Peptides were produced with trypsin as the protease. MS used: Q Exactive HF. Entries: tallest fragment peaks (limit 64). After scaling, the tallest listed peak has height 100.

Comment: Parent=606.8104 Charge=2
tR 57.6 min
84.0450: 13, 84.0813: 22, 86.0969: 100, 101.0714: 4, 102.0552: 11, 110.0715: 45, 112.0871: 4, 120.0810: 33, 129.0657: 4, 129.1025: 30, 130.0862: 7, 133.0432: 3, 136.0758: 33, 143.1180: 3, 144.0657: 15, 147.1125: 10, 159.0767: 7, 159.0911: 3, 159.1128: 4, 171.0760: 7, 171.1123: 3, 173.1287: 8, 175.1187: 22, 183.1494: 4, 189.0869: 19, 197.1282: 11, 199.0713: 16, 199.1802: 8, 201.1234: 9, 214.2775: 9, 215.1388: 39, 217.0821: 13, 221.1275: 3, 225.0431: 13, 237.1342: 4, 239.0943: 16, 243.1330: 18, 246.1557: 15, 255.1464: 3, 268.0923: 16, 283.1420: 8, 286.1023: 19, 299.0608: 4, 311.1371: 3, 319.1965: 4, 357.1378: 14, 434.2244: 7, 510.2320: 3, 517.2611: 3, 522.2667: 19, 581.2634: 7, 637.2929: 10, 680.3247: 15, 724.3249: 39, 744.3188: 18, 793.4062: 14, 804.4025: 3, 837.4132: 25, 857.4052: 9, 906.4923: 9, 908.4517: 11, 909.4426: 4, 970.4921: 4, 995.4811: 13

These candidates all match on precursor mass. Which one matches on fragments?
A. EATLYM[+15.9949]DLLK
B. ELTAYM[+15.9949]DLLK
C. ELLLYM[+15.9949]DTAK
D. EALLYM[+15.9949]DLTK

Select C (ELLLYM[+15.9949]DTAK).

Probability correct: 99%
Fragment annotation:
mz,ion
84.05,imm(E-H2O)
84.08,imm(K-NH3)
86.10,imm(L/I)
102.06,a1+
129.10,y1-H2O+
130.09,y1-NH3+
136.08,imm(Y)
147.11,y1+
201.12,y2-NH3+
215.14,a2+
243.13,b2+
319.20,y3+
434.22,y4+
517.26,y5-CH4SO+
581.26,y5+
680.32,y6-CH4SO+
744.32,y6+
793.41,y7-CH4SO+
857.41,y7+
906.49,y8-CH4SO+
970.49,y8+
995.48,b8+